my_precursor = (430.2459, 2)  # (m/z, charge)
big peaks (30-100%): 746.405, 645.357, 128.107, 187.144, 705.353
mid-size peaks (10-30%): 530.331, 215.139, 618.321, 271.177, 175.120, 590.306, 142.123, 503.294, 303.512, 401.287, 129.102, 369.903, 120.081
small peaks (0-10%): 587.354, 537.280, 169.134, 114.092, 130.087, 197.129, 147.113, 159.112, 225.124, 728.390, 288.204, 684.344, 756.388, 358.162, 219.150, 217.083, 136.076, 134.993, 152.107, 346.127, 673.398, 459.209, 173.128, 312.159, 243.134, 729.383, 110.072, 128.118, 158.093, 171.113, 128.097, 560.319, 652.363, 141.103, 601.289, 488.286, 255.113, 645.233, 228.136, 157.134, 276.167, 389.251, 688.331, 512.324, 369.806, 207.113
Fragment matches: y6 at 746.41 | y5 at 645.36 | a2 at 187.14 | y4 at 530.33 | b2 at 215.14 | y2-NH3 at 271.18 | y1 at 175.12 | y3 at 401.29 | b2-H2O at 197.13 | int. EI-H2O at 225.12 | y6-H2O at 728.39 | y2 at 288.20 | int. DEI at 358.16 | int. TD at 217.08 | int. TDE at 346.13 | b4 at 459.21 | b3-H2O at 312.16 | int. EI at 243.13 | y6-NH3 at 729.38 | y1-NH3 at 158.09 | y4-H2O at 512.32
Interpretation: ITDEIIR (90%)
Chemical formula: C37H66N10O13 | Precursor error: -4.5 ppm | Cleavages seen: 6 of 6 | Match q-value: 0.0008 | Source protein: Small ribosomal subunit protein bS6 (rpsF, A0A3D9KAQ6) | Position in protein: 80-86 | Measured neutral mass: 858.477 Da | Stretches of unproven order: none

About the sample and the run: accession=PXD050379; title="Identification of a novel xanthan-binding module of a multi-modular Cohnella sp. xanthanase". The sample material stems from Cohnella sp. Conditions of this sample: strain: 56 VKM B-36720; genome: JAZDQE000000000; material: culture supernatant (secretome); extract: in-gel tryptic digest. The peptides result from digestion with trypsin. Fragmentation was carried out by HCD, with Q Exactive HF as the instrument.